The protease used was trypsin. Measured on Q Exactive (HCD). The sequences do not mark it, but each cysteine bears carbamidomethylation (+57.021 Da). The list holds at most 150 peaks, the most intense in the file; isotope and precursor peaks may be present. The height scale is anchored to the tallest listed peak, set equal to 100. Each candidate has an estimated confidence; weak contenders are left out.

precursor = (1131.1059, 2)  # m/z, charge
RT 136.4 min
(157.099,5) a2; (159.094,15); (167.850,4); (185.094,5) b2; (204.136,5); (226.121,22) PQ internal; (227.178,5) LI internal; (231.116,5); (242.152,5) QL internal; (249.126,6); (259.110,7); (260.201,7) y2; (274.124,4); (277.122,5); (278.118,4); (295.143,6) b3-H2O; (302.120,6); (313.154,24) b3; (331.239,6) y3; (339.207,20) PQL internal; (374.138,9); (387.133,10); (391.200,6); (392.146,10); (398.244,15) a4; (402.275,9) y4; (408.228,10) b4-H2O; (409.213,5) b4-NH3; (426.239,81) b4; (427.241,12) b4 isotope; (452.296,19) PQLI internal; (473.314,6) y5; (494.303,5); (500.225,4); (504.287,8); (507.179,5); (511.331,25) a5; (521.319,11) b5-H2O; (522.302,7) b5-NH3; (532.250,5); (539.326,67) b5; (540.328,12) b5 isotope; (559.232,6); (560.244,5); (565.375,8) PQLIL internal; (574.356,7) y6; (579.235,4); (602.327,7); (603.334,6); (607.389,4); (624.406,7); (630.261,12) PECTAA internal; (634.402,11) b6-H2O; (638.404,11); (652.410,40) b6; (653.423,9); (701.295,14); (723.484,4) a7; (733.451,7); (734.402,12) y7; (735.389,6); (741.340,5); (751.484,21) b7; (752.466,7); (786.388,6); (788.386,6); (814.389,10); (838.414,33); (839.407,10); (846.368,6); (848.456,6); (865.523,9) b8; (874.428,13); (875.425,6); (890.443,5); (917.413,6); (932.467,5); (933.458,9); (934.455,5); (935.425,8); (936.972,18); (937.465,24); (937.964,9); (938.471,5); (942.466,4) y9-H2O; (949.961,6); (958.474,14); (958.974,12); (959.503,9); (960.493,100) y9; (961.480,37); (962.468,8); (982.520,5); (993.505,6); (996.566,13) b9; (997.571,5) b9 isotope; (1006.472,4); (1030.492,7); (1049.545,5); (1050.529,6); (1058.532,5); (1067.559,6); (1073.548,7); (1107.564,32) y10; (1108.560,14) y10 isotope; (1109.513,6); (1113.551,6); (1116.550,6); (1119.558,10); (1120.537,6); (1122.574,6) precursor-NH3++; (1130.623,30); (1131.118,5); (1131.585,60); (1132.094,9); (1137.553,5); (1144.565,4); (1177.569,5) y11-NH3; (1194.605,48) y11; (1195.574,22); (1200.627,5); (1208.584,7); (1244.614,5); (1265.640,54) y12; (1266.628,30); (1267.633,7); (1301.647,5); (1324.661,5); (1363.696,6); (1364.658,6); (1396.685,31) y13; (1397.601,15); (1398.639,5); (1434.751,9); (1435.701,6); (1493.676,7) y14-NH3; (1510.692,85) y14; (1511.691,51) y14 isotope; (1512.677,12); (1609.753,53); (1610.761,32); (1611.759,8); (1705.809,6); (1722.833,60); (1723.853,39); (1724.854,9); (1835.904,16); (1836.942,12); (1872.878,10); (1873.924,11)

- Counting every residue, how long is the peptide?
  It contains 21 residues.

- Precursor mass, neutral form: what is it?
  2260.197 Da, calculated as (m/z − 1.00728) × 2.

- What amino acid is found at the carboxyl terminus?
  Residue: lysine (K).

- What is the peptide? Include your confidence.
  {"SPQLILVNMASFPECTAAAIK": "almost certain"}

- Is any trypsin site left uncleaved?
  None.

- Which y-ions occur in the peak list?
  y2, y3, y4, y5, y6, y7, y9, y10, y11, y12, y13 and y14.

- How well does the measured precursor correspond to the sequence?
  Calc. m/z 1131.0871, error +16.7 ppm.